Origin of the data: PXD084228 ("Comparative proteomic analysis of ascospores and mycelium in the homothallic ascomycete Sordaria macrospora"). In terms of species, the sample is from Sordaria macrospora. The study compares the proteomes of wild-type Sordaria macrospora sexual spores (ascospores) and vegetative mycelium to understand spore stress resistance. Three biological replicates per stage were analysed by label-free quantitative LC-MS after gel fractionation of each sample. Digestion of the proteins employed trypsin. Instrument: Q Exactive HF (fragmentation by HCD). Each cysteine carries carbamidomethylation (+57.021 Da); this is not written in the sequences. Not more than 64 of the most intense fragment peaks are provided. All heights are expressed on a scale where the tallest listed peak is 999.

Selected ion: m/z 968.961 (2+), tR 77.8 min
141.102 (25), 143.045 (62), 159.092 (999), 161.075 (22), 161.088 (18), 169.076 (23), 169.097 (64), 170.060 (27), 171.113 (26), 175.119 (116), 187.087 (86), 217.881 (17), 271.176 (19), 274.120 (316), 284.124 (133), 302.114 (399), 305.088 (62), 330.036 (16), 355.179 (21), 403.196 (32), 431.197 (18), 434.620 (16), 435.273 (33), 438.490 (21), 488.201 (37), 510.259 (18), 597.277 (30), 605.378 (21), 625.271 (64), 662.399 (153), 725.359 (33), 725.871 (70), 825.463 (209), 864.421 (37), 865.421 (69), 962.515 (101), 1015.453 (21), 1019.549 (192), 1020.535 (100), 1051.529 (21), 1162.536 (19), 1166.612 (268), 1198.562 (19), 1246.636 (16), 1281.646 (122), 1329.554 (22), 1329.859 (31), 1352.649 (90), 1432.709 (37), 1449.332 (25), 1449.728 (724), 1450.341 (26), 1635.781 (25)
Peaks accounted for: y1 +R (175.12); y3 +FI (435.27); y5 +GL (605.38); y6 +G (662.40); y7 +Y (825.46); y8 +H (962.52); y9 +G (1019.55); y10 +F (1166.61); y11 +D (1281.65); y13 +PA (1449.73); y13++ (725.36); y14 +W (1635.78); b2 +DW (302.11); b3 +W (488.20); y2-NH3 (271.18); y13-NH3 (1432.71); a2 (274.12); int PA-CO (141.10); int PA (169.10); int GL (171.11); int PAD (284.12); int WPA (355.18); int PADFGH (625.27); Imm-W (159.09)
Candidates, best first:
1. DWWPADFGHYGGLFIR 0.98
Mods: none
Chemical formula: C95H121N23O22
Matched intensity: 80%